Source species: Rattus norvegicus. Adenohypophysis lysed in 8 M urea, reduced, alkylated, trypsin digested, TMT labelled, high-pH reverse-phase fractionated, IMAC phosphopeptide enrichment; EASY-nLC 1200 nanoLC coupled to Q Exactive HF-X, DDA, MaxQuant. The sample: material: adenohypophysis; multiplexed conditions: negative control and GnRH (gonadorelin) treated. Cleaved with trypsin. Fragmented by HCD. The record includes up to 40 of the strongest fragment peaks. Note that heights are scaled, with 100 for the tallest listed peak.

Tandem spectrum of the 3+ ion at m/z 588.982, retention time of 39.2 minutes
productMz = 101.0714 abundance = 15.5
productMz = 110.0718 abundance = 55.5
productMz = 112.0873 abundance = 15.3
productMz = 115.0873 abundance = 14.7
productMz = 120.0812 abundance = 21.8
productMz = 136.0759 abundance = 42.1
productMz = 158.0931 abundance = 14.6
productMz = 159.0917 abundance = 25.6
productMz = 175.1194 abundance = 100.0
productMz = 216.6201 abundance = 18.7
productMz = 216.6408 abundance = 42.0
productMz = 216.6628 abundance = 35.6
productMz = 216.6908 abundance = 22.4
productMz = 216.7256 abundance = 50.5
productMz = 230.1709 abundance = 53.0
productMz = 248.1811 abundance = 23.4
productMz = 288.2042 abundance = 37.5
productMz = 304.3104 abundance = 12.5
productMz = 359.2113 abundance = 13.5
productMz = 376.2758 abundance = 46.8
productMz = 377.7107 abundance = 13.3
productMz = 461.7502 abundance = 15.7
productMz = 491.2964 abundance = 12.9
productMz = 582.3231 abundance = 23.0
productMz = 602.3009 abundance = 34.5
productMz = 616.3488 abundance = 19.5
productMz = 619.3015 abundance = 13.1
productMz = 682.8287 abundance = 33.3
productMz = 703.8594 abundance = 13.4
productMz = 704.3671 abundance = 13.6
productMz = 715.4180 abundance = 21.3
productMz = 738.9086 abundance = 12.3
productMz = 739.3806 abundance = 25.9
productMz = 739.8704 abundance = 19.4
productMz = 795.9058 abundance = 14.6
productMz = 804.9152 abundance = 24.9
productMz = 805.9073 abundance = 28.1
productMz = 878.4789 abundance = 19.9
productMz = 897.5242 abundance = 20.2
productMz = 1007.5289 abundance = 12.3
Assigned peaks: y1 (175.12) | y2 (288.20) | y5 (715.42) | y6 (878.48) | y7 (1007.53) | y8²⁺ (582.32) | y11²⁺ (703.86) | b1 (359.21) | b4 (602.30) | b9²⁺ (682.83) | b10²⁺ (739.38) | b11²⁺ (795.91) | y1-NH3 (158.09) | Q immonium (101.07) | R-NH3 immonium (112.09) | Y immonium (136.08) | W immonium (159.09) | tag ion (230.17) | y11²⁺ 13C (704.37)
ID: [+229.1629]-EAGDREYWQLLR
How sure: very strong, 99%
PTMs: a TMT 6/10/11-plex tag on the N-terminus | Intensity explained: 50% | Backbone bonds with an ion: 8 of 11 | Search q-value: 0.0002 | Species: Rattus norvegicus | Observed mass: 1763.924 Da | Residues whose order the peaks leave open: A2-D4, W8-Q9